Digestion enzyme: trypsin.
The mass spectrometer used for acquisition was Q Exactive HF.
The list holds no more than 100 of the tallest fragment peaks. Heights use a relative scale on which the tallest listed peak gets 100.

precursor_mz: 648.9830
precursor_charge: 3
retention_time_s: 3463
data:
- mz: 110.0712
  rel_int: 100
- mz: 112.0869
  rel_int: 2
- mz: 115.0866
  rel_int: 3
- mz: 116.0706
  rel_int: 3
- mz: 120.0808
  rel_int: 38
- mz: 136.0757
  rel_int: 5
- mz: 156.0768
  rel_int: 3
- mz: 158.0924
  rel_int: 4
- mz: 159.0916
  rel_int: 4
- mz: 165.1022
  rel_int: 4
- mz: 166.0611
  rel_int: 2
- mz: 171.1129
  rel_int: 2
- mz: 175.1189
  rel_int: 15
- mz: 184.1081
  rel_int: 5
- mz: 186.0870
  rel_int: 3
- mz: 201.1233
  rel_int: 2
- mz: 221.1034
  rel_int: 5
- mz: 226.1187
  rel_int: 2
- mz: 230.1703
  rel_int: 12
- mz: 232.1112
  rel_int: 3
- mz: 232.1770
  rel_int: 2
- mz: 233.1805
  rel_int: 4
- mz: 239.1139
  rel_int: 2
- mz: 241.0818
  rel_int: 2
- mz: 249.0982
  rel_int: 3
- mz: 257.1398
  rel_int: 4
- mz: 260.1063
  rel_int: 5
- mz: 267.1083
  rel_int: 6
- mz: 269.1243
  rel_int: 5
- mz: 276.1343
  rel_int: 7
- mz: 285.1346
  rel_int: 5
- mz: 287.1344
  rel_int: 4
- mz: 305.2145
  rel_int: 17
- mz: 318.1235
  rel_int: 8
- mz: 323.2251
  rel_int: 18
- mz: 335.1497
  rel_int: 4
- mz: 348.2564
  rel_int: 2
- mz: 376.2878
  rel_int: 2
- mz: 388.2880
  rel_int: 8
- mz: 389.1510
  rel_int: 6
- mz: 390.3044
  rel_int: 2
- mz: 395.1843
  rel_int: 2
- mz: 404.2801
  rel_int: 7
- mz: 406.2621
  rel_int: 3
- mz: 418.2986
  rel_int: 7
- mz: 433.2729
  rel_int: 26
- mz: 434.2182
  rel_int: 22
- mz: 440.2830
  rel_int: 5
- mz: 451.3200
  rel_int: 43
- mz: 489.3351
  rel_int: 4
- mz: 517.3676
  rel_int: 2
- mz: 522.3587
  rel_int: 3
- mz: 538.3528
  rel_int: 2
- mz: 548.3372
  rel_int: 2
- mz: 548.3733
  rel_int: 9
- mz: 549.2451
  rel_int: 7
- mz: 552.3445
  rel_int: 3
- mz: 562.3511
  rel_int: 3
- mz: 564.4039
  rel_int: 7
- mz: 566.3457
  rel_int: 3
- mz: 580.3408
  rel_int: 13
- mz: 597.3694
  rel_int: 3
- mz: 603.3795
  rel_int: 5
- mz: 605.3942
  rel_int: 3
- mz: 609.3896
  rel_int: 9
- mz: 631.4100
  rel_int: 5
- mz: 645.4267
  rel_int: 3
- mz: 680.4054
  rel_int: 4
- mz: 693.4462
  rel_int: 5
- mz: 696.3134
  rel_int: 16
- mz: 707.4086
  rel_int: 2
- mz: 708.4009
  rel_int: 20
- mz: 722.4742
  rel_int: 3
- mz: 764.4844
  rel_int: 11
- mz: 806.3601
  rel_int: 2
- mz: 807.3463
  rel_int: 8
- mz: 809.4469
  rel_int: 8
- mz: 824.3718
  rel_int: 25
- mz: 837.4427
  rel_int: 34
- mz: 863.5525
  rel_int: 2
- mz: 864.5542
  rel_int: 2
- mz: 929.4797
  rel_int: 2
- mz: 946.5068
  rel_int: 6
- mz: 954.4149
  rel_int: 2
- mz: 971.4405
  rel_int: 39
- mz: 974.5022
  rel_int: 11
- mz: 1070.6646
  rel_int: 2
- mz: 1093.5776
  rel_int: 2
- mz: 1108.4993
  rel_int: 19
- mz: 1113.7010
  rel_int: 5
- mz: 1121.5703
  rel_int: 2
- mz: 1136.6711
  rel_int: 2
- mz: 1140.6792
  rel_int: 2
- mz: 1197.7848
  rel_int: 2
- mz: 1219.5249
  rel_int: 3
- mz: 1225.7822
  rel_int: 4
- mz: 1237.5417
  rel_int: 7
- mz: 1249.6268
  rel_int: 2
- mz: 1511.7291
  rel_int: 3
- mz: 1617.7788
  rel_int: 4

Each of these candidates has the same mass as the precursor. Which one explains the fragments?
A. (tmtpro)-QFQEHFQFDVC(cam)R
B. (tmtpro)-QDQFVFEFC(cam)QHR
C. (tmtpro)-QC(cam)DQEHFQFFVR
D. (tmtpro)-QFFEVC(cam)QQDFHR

The answer is A, (tmtpro)-QFQEHFQFDVC(cam)R. Per candidate, the matched b and y ions number 17 for A, 2 for B, 2 for C and 3 for D.

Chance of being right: 99%
Peak identities:
mz,ion
110.0712,immonium H
112.0869,immonium R-NH3
120.0808,immonium F
158.0924,y(1)-NH3
175.1189,y(1)
232.1112,int(VC(cam)-CO)
239.1139,int(EH-CO)
249.0982,int(EH-H2O)
257.1398,int(HF-CO)
260.1063,int(VC(cam))
267.1083,int(EH)
276.1343,int(FQ)
285.1346,int(HF)
305.2145,cleaved tag
318.1235,y(2)-NH3
335.1497,y(2)
433.2729,b(1)
434.2182,y(3)
549.2451,y(4)
552.3445,a(2)
580.3408,b(2)
680.4054,a(3)
696.3134,y(5)
708.4009,b(3)
806.3601,y(6)-H2O
807.3463,y(6)-NH3
809.4469,a(4)
824.3718,y(6)
837.4427,b(4)
946.5068,a(5)
954.4149,y(7)-NH3
971.4405,y(7)
974.5022,b(5)
1093.5776,a(6)
1108.4993,y(8)
1121.5703,b(6)
1219.5249,y(9)-H2O
1237.5417,y(9)
1249.6268,b(7)
1511.7291,b(9)